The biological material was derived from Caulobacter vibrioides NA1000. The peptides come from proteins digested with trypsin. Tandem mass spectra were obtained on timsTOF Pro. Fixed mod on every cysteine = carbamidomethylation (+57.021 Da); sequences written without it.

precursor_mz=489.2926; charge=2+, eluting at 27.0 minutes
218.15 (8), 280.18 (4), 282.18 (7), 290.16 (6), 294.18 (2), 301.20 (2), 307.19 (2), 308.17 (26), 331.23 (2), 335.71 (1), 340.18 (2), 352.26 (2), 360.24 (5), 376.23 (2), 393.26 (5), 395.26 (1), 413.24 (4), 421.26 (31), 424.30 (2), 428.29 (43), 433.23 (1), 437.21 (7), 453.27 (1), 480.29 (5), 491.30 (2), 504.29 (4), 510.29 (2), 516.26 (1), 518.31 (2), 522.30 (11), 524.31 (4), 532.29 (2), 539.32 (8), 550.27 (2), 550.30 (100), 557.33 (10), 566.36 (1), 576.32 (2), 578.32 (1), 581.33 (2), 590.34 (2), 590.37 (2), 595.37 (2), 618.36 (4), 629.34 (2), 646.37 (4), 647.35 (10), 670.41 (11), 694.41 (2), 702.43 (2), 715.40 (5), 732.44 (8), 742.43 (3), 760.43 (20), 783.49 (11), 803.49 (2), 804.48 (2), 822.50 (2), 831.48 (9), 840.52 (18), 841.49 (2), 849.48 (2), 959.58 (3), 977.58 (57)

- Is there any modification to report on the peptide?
  No, nothing to report.

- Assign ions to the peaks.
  [(218.15, "y2"), (331.23, "y3"), (428.29, "y4"), (557.33, "y5"), (670.41, "y6"), (335.71, "y6++"), (783.49, "y7"), (840.52, "y8"), (308.17, "b3"), (421.26, "b4"), (550.30, "b5"), (647.35, "b6"), (760.43, "b7"), (831.48, "b8"), (539.32, "y5-H2O"), (822.50, "y8-H2O"), (290.16, "b3-H2O"), (532.29, "b5-H2O"), (629.34, "b6-H2O"), (742.43, "b7-H2O"), (280.18, "a3"), (393.26, "a4"), (522.30, "a5"), (732.44, "a7"), (480.29, "parent-H2O++"), (977.58, "parent"), (282.18, "internal PLA"), (413.24, "internal GLIE"), (453.27, "internal LIEP")]

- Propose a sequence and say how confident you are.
  1. HGLIEPLAK (prob. 99%)

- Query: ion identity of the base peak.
  The peak at m/z 550.30 is assigned to b5, which represents the first 5 residues (HGLIE), charge 1+.